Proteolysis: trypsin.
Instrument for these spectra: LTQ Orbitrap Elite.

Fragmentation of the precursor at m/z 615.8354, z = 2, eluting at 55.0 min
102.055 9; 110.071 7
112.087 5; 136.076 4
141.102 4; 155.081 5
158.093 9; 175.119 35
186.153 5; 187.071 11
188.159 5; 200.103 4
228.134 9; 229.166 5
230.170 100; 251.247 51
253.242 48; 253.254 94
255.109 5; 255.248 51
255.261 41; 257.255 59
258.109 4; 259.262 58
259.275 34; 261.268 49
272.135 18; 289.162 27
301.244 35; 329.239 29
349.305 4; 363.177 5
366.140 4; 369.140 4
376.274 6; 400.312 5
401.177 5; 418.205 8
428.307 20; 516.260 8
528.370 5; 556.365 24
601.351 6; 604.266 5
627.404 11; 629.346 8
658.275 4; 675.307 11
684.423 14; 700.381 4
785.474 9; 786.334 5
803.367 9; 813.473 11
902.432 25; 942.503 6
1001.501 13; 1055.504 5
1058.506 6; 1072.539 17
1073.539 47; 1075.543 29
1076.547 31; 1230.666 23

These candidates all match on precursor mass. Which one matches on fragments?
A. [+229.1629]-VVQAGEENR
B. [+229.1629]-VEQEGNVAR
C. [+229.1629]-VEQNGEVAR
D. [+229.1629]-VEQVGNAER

Choice A, [+229.1629]-VVQAGEENR. Number of matched b and y ions: 14 for A, 3 for B, 4 for C and 3 for D.

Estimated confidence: 0.99
Fragment matches: 102.055 imm. E, 112.087 imm. R-NH3, 158.093 y1-NH3, 175.119 y1, 230.170 whole tag, 258.109 AGE internal, 272.135 y2-NH3, 289.162 y2, 301.244 a1, 329.239 b1, 400.312 a2, 401.177 y3-NH3, 418.205 y3, 428.307 b2, 528.370 a3, 556.365 b3, 604.266 y5, 627.404 b4, 658.275 y6-NH3, 675.307 y6, 684.423 b5, 785.474 a6, 786.334 y7-NH3, 803.367 y7, 813.473 b6, 902.432 y8, 942.503 b7, 1230.666 parent